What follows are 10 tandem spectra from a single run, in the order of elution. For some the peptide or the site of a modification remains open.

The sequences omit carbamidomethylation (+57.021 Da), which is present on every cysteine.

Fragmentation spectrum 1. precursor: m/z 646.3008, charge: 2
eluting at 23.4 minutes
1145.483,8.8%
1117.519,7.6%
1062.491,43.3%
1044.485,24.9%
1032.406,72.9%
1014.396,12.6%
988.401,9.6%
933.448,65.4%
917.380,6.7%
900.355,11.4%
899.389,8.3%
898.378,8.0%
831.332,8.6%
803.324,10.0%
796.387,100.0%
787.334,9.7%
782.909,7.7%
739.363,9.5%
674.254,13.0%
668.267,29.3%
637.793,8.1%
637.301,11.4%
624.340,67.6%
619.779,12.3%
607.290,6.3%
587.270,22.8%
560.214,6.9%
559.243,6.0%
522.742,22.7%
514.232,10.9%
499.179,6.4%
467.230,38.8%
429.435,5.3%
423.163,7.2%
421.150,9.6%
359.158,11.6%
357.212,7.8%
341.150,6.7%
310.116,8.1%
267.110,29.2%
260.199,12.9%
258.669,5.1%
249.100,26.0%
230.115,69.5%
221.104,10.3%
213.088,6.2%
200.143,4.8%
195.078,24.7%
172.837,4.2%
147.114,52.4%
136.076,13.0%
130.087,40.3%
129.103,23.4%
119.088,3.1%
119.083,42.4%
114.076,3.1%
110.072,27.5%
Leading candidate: TQEHGDYSNIK - near certain, 99%
Assignments:
immonium H 110.072
y1-H2O 129.103
y1-NH3 130.087
immonium Y 136.076
y1 147.114
b2-NH3 213.088
b2 230.115
int. EH-H2O 249.100
y2 260.199
int. EH 267.110
int. HGD 310.116
b3-H2O 341.150
y3-NH3 357.212
b3 359.158
y8++ 467.230
y9-H2O++ 522.742
y10-NH3++ 587.270
y5 624.340
precursor-H2O++ 637.301
precursor-NH3++ 637.793
b6 668.267
y6 739.363
y7 796.387
b7 831.332
b8-H2O 900.355
y8 933.448
b9-H2O 1014.396
b9 1032.406
y9-H2O 1044.485
y9 1062.491
b10 1145.483

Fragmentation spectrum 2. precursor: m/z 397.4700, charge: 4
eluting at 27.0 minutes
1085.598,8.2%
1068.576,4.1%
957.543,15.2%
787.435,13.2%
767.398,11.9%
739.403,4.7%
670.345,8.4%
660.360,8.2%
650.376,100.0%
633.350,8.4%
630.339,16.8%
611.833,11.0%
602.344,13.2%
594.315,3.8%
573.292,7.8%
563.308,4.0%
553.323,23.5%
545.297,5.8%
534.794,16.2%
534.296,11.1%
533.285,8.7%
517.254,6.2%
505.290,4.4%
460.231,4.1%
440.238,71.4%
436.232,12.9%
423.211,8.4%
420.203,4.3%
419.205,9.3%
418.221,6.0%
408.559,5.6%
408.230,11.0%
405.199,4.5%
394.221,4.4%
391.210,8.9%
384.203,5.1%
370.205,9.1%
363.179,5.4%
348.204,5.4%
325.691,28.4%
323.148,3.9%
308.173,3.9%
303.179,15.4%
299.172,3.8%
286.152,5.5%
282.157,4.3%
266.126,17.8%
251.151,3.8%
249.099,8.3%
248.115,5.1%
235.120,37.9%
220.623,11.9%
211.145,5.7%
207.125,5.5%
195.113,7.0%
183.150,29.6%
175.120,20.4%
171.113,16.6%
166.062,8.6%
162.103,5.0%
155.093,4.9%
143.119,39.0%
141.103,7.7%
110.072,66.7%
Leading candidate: VAPPHQGLHPIHQR - very likely, 90%
Assignments:
immonium H 110.072
a2 143.119
b2 171.113
y1 175.120
int. PI-CO 183.150
int. PP 195.113
int. PH-CO 207.125
int. PI 211.145
y3++ 220.623
int. PH 235.120
int. LH 251.151
int. HQ 266.126
y2-NH3 286.152
int. QGL 299.172
y2 303.179
int. GLH 308.173
int. HQG 323.148
y5++ 325.691
int. LHP 348.204
int. PHQ 363.179
y6++ 394.221
int. PHQG 420.203
y3-NH3 423.211
int. HQGL 436.232
y3 440.238
int. PPHQ 460.231
int. PPHQG 517.254
int. PHQGL 533.285
y9-NH3++ 534.794
y4 553.323
a6 602.344
y10++ 611.833
b6 630.339
y5-NH3 633.350
y5 650.376
y11++ 660.360
int. PHQGLH 670.345
y6 787.435
y8 957.543
y9-NH3 1068.576
y9 1085.598

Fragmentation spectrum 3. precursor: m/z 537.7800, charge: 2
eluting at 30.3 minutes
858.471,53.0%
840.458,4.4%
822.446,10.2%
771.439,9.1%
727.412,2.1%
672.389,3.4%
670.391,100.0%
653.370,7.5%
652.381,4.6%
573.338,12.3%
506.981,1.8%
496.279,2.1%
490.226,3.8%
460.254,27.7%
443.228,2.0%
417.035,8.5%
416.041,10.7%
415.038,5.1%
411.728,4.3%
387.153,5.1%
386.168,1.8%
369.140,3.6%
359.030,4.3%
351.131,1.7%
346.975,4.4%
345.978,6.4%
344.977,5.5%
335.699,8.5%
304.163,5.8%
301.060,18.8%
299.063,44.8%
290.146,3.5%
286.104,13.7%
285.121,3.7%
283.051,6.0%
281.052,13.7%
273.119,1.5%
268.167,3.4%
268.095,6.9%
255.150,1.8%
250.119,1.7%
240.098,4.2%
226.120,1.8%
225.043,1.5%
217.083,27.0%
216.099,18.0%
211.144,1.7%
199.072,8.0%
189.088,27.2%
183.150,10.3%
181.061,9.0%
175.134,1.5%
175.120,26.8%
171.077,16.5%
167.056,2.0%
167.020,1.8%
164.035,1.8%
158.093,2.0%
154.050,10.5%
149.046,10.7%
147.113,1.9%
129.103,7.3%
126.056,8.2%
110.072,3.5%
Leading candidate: SQ(+0.98)STPIGLDR - toss-up, 60%; SQSTPIGLDR picked at isotope +1 - long shot, 30%
Assignments (best match):
y1-NH3 158.093
y1 175.120
int. PI-CO 183.150
a2 189.088
b2-H2O 199.072
int. PI 211.144
b2 217.083
int. PIG 268.167
y2-NH3 273.119
b3-H2O 286.104
y2 290.146
y6++ 335.699
b4-H2O 387.153
y4-NH3 443.228
y4 460.254
int. PIGLD 496.279
y5 573.338
y6-H2O 652.381
y6-NH3 653.370
y6 670.391
y7 771.439
y8-H2O 840.458
y8 858.471

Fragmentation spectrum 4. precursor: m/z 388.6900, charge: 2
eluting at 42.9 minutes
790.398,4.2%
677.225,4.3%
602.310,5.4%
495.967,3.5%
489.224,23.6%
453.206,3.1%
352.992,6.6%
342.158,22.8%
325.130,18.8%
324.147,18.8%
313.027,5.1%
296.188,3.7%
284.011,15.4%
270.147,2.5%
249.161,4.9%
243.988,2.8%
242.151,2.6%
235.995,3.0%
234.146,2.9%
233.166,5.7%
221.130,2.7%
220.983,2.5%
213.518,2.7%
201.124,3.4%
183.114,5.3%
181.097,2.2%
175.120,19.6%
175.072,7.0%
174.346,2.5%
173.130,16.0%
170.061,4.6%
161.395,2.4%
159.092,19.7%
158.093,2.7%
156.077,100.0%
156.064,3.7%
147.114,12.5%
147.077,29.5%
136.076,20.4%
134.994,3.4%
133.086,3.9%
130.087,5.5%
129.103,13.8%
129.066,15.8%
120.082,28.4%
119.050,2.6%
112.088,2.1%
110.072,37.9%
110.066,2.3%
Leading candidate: SSLFWH - very likely, 95%
Assignments:
immonium H 110.072
immonium F 120.082
a2 147.077
y1 156.077
immonium W 159.092
int. SL-CO 173.130
b2 175.072
int. SL-H2O 183.114
int. SL 201.124
b3-H2O 270.147
y2-H2O 324.147
y2 342.158
y3 489.224
y4 602.310

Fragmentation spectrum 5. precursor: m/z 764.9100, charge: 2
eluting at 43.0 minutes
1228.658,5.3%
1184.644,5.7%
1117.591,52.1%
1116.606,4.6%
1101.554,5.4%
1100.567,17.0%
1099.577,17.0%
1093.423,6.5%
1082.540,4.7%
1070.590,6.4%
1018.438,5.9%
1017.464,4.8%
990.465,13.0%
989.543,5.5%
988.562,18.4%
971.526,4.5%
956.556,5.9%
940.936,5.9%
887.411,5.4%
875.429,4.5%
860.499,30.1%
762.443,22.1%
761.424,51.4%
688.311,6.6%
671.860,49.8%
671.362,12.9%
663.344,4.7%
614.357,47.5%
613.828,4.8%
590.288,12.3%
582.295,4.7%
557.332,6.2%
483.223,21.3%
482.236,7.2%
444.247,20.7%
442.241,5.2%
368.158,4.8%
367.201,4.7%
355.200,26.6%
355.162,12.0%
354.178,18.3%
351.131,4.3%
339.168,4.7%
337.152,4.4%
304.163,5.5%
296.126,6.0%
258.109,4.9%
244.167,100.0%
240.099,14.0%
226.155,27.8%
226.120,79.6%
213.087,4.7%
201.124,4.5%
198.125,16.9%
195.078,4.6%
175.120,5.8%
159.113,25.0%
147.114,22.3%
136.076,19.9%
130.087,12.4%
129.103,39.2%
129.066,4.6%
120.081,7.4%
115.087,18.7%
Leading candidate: SVPQQQ(+0.98)VFGLAEPK - toss-up, 50%; SVPQQ(+0.98)QVFGLAEPK - toss-up, 45%
Assignments (best match):
immonium F 120.081
y1-H2O 129.103
y1-NH3 130.087
y1 147.114
a2 159.113
int. PQ-CO 198.125
int. PQ 226.120
y2-H2O 226.155
y2 244.167
int. QQ(+0.98) 258.109
int. PQQ 354.178
y3-H2O 355.200
y4 444.247
int. PQQQ(+0.98) 483.223
y5 557.332
int. PQQQ(+0.98)V 582.295
y6 614.357
y12-NH3++ 663.344
y12++ 671.860
y7 761.424
y8 860.499
y9-H2O 971.526
y9 989.543
y10-H2O 1099.577
y10-NH3 1100.567
y10 1117.591

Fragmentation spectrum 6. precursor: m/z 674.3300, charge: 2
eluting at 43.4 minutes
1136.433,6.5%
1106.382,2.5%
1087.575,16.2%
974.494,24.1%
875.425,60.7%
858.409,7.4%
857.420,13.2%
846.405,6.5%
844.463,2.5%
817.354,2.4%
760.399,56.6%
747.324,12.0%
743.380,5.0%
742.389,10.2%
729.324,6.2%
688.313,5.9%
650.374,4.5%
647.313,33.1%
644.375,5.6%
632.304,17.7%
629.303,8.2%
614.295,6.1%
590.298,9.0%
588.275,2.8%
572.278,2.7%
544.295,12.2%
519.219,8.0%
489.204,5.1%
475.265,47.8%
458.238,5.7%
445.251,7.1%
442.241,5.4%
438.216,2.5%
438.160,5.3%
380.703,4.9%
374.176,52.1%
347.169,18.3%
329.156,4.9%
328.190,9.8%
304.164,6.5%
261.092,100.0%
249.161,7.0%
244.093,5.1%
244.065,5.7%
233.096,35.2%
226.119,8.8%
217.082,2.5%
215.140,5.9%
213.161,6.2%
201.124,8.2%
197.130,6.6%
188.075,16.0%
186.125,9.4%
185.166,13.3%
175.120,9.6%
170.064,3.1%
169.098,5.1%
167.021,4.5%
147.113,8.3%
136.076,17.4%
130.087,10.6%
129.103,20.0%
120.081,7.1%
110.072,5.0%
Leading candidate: MELVDLGDGRDK - very likely, 90%
Assignments:
y1-H2O 129.103
y1-NH3 130.087
y1 147.113
int. LV-CO 185.166
int. LV 213.161
a2 233.096
b2 261.092
int. LVD 328.190
int. DGR 329.156
b3 374.176
y7++ 380.703
y8++ 438.216
y4-NH3 458.238
y4 475.265
y10++ 544.295
y5-H2O 572.278
b5 588.275
y6-H2O 629.303
y6 647.313
y7-H2O 742.389
y7 760.399
y8-H2O 857.420
y8 875.425
y9 974.494
y10 1087.575

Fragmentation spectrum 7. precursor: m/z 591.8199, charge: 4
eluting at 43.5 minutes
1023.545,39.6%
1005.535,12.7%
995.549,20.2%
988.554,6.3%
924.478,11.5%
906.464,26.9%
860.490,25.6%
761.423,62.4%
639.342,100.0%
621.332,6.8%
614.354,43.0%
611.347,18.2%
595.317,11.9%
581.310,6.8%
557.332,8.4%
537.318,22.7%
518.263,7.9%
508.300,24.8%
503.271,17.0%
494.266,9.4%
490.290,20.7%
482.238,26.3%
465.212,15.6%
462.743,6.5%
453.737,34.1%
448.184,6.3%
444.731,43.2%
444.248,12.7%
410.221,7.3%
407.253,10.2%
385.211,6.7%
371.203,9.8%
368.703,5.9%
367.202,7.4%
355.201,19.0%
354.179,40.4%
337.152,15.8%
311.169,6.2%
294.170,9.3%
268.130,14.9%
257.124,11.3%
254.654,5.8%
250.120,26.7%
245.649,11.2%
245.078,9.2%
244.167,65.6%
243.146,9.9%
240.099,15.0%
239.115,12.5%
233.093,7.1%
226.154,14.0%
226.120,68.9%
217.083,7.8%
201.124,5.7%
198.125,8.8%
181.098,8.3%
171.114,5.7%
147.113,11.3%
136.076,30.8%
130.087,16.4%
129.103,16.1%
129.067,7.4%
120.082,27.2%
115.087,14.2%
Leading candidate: RHITMPTSVPQQQVFGLAEPK - near certain, 99%
Assignments:
immonium F 120.082
y1-H2O 129.103
y1-NH3 130.087
y1 147.113
int. GL 171.114
int. PQ-CO 198.125
int. PQ 226.120
y2-H2O 226.154
y2 244.167
b4-H2O++ 245.649
b4++ 254.654
int. QQ 257.124
b2 294.170
b5-H2O++ 311.169
int. PQQ 354.179
y3-H2O 355.201
b6++ 368.703
int. PTSV 385.211
b3 407.253
b7-H2O++ 410.221
y4 444.248
b8-H2O++ 453.737
b8++ 462.743
int. PQQQ 482.238
b4-H2O 490.290
b9-H2O++ 503.271
b4 508.300
y5 557.332
int. PQQQV 581.310
a5 611.347
y6 614.354
b5-H2O 621.332
b5 639.342
y7 761.423
y8 860.490
b8-H2O 906.464
b8 924.478
y9 988.554
a9 995.549
b9-H2O 1005.535
b9 1023.545

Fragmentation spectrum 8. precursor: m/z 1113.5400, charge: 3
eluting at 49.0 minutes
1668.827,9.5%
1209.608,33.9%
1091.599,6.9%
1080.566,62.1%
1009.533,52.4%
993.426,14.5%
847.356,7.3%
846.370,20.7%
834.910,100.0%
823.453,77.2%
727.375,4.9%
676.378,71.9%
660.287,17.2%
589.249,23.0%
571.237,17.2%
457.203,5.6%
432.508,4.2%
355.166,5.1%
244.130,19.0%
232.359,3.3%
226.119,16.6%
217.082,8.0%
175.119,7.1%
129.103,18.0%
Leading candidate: (+42.01)-VLEASNKDWWWGRSEDKEAWFPASFVR - very likely, 90%
Assignments:
y1 175.119
int. SE 217.082
int. KD 244.130
y6 676.378
y7 823.453
y14++ 834.910
y8 1009.533
y9 1080.566
y10 1209.608
y14 1668.827

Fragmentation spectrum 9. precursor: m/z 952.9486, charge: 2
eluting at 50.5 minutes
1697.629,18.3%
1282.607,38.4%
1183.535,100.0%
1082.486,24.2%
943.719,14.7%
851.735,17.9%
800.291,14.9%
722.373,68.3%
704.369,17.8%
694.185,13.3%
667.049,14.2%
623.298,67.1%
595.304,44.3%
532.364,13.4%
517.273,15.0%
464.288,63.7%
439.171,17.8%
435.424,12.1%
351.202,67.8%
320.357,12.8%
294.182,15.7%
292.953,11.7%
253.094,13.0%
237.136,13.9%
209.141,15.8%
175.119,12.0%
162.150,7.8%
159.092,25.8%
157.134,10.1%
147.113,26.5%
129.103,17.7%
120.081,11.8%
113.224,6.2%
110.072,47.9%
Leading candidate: ALWDHVTMDDQELGFK - very likely, 90%
Assignments:
immonium H 110.072
immonium F 120.081
y1-H2O 129.103
y1 147.113
a2 157.134
immonium W 159.092
int. HV-CO 209.141
int. HV 237.136
int. DH 253.094
y2 294.182
y3 351.202
int. WDH 439.171
y4 464.288
a5 595.304
b5 623.298
y6-NH3 704.369
y9 1082.486
y10 1183.535
y11 1282.607

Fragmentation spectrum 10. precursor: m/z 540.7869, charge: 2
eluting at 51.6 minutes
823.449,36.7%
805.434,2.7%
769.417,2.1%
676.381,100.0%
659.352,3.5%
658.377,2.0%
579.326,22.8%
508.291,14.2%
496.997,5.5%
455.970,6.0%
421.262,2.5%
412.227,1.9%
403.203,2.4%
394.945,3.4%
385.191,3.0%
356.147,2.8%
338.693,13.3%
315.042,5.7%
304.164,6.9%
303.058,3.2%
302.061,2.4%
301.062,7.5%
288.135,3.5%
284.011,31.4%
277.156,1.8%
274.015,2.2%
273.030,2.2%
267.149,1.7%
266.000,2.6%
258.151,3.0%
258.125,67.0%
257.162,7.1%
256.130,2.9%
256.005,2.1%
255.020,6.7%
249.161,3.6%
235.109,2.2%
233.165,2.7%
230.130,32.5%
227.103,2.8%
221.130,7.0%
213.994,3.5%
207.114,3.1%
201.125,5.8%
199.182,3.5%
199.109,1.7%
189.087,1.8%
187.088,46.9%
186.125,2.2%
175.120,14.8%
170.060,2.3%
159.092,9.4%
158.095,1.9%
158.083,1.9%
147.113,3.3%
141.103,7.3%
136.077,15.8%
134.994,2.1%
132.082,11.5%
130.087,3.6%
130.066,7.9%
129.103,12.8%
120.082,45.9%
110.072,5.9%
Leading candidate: AWFPASFVR - near certain, 99%
Assignments:
immonium F 120.082
y1-NH3 158.095
immonium W 159.092
y1 175.120
int. SF-CO 207.114
a2 230.130
int. SF 235.109
int. PAS 256.130
y2-NH3 257.162
b2 258.125
y6++ 338.693
y7++ 412.227
y3 421.262
y4 508.291
y5 579.326
y6-H2O 658.377
y6-NH3 659.352
y6 676.381
y7-H2O 805.434
y7 823.449

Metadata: The sample was sourced from Homo sapiens. Method used for fragmentation: HCD.